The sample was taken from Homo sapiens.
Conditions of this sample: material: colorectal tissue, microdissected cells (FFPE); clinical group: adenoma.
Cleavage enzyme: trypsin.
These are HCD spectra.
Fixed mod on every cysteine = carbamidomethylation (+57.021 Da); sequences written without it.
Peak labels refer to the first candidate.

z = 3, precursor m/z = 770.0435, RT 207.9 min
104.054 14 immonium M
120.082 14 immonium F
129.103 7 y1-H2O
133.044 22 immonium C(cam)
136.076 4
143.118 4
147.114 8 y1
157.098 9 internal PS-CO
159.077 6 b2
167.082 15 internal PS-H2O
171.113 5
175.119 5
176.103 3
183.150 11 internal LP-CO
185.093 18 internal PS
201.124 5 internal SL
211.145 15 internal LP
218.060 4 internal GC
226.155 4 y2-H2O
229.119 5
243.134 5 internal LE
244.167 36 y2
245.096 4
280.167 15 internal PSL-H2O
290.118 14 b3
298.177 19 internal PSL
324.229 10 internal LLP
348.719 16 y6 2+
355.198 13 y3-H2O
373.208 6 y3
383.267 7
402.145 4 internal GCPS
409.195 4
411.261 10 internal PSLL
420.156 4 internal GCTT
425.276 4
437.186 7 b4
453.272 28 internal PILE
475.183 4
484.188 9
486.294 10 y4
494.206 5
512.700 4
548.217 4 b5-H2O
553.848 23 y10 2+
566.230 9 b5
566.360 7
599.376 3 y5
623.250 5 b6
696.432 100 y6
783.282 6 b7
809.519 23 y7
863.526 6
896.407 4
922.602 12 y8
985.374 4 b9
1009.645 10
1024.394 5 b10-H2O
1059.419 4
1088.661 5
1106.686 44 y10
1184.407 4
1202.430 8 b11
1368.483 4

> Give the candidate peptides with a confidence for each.
TGMFEGCTTGCPSLLPILEPK (99%)

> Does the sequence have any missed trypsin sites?
No missed cleavages.